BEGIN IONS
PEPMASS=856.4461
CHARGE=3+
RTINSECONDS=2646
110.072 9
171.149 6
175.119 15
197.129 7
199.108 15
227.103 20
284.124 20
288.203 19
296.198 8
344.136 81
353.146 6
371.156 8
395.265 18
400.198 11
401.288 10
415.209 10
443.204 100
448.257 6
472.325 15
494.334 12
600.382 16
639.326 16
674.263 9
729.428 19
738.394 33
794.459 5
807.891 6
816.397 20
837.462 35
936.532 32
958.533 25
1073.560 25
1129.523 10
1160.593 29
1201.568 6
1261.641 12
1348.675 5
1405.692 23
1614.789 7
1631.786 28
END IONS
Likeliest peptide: [Carbamyl]-YHVPVVVVPEGSTSDTQEQAILR 90%
Elemental formula: C112H179N31O38
Error: +5.3 ppm
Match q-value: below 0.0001
Organism: Mus musculus
Order not shown by the fragments: Y1-H2, P4-V5, P9-E10, T16-Q17
Explained peaks:
- imm(H), 110.07
- y1, 175.12
- int(VP), 197.13
- int(PE-CO), 199.11
- int(PE), 227.10
- int(PEG), 284.12
- y2, 288.20
- int(VPV), 296.20
- b2, 344.14
- int(PEGS), 371.16
- int(VPVV), 395.27
- y3, 401.29
- a3, 415.21
- b3, 443.20
- y4, 472.33
- int(PVVVV), 494.33
- y5, 600.38
- b5, 639.33
- y6, 729.43
- b6, 738.39
- y15-NH3++, 807.89
- y15++, 816.40
- b7, 837.46
- b8, 936.53
- y8, 958.53
- y9, 1073.56
- y10, 1160.59
- y11, 1261.64
- y12, 1348.68
- y13, 1405.69
- y15, 1631.79

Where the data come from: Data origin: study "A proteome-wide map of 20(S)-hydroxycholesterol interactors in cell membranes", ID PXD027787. Biological source: Mus musculus. Conditions of this sample: strain: NIH3T3; material: cell lysate; extract: biotinylated 20(S)-hydroxycholesterol probe pulldown. Peptides were generated by digestion with trypsin. The experiment used HCD for fragmentation.